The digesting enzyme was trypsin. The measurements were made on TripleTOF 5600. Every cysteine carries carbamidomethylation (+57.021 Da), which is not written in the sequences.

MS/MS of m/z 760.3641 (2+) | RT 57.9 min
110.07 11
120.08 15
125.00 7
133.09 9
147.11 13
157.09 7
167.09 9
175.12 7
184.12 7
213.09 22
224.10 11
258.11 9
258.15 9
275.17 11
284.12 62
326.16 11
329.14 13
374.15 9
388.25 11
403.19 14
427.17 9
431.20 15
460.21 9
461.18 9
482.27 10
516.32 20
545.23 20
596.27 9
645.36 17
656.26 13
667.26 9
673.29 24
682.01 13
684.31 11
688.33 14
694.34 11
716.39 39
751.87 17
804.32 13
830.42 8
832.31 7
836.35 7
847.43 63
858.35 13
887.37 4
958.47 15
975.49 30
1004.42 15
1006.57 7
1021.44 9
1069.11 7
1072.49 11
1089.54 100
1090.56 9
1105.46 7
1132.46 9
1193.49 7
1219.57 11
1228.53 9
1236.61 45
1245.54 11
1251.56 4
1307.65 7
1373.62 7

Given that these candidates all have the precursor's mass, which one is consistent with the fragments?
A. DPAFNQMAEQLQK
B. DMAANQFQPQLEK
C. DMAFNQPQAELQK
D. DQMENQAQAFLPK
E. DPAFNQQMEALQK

(A)
How many b and y ions match? 21 for A, 2 for B, 8 for C, 2 for D and 16 for E.

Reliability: 98%
Annotation: 1089.54 -> y9, 847.43 -> y7, 284.12 -> b3, 1236.61 -> y10, 716.39 -> y6, 975.49 -> y8, 673.29 -> b6, 213.09 -> b2, 516.32 -> y4, 545.23 -> b5, 645.36 -> y5, 120.08 -> Imm-F, 1004.42 -> b9, 958.47 -> y8-NH3, 431.20 -> b4, 656.26 -> b6-NH3, 147.11 -> y1, 804.32 -> b7, 858.35 -> b8-NH3, 1245.54 -> b11, 275.17 -> y2, 388.25 -> y3, 694.34 -> y12-NH3^2+, 1219.57 -> y10-NH3, 1132.46 -> b10, 374.15 -> int NQM, 1228.53 -> b11-NH3, 830.42 -> y7-NH3, 1307.65 -> y11, 1373.62 -> b12